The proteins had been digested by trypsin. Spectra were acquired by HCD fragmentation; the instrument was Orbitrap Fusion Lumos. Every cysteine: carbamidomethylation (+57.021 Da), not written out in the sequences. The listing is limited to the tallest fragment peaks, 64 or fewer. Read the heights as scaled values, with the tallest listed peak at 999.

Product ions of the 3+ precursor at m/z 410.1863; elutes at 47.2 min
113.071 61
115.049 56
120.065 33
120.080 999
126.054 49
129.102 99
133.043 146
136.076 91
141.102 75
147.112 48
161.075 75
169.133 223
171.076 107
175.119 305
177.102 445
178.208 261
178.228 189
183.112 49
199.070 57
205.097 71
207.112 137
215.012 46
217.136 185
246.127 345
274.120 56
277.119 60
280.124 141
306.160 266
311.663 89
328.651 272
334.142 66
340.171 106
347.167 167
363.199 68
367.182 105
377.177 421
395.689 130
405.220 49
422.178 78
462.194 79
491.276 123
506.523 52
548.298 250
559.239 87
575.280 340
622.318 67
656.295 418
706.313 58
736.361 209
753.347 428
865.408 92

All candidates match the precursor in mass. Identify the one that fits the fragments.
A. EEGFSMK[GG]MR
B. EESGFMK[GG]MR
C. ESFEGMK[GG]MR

Choice C, ESFEGMK[GG]MR.

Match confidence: 99%
Fragment matches:
- 120.080: immonium F
- 175.119: y1
- 199.070: b2-H2O
- 306.160: y2
- 334.142: int FEG
- 340.171: y4 2+
- 462.194: b7 2+
- 548.298: y3
- 736.361: y5
- 865.408: y6